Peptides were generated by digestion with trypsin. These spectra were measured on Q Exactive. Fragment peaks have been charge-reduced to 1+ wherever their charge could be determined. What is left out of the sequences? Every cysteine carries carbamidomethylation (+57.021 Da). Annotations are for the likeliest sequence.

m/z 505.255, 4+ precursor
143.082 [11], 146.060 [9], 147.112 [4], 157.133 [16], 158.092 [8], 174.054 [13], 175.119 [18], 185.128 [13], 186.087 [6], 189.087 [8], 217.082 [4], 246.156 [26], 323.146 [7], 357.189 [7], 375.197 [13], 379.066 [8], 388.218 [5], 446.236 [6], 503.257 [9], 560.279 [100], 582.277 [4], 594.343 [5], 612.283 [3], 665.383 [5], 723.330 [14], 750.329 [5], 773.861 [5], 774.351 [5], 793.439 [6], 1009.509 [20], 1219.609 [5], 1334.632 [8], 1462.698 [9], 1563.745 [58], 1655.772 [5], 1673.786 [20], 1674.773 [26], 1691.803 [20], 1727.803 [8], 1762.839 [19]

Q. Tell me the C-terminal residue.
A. Lysine, written K.

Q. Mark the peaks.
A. y1+ +K (147.112), y9+ (1219.609), y10+ +D (1334.632), y11+ +Q (1462.698), y12+ +T (1563.745), y13+ +Q (1691.803), y14+ +A (1762.839), b2+ +LA (185.128), y4-NH3+ (503.257), y12-NH3++ (773.861), y13-H2O+ (1673.786), y13-NH3+ (1674.773), a2+ (157.133), internal-AA (143.082)

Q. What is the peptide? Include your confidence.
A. LAAAQTQDEEERRLMEK
Conf.: 99%
Other candidates: nothing close

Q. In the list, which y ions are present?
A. y1, y9, y10, y11, y12, y13 and y14.

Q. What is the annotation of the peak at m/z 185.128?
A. m/z 185.128 is due to b2+, that is, the first 2 residues (LA), charge 1+.